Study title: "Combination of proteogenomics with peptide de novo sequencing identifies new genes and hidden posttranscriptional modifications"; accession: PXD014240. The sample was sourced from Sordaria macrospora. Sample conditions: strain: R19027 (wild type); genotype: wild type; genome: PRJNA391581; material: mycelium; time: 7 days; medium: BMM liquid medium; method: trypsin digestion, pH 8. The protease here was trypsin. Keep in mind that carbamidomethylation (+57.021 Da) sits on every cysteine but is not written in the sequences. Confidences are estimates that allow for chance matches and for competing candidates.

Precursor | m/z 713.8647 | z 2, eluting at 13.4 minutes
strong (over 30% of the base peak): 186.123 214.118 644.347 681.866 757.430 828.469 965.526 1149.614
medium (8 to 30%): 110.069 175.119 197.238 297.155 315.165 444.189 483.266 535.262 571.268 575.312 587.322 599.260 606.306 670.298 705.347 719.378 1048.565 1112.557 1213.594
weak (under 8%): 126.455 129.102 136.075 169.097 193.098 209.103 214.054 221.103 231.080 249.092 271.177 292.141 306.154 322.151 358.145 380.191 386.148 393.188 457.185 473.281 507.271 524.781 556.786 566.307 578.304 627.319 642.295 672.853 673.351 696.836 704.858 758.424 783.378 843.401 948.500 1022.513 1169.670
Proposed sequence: NVTM[Oxidation]HALGNGQLR
Posterior probability: 99%
Modifications: oxidation on M4 | Monoisotopic mass: 1425.7147 Da | Error: +0.1 ppm | Bonds covered: 9 of 12 | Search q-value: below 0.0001 | Cleavage: one end was not made by the enzyme | Residues the ladder does not order: N1-V2, G10-L12
Fragment ions: {"175.12": "y1", "473.28": "y4", "587.32": "y5", "644.35": "y6", "757.43": "y7", "828.47": "y8", "965.53": "y9", "483.27": "y9^2", "1112.56": "y10", "556.79": "y10^2", "1213.59": "y11", "214.12": "b2", "315.17": "b3", "599.26": "b5", "670.30": "b6", "783.38": "b7", "271.18": "y2-NH3", "627.32": "y6-NH3", "948.50": "y9-NH3", "1048.57": "y10-CH4SO", "524.78": "y10-CH4SO^2", "1149.61": "y11-CH4SO", "297.16": "b3-H2O", "444.19": "b4-H2O", "535.26": "b5-CH4SO", "719.38": "b7-CH4SO", "186.12": "a2", "571.27": "a5", "681.87": "parent-CH4SO^2", "704.86": "parent-H2O^2", "705.35": "parent-NH3^2", "209.10": "internal HA", "231.08": "internal TM[Oxidation]-H2O", "249.09": "internal TM[Oxidation]", "386.15": "internal TM[Oxidation]H", "457.19": "internal TM[Oxidation]HA", "110.07": "H immonium"}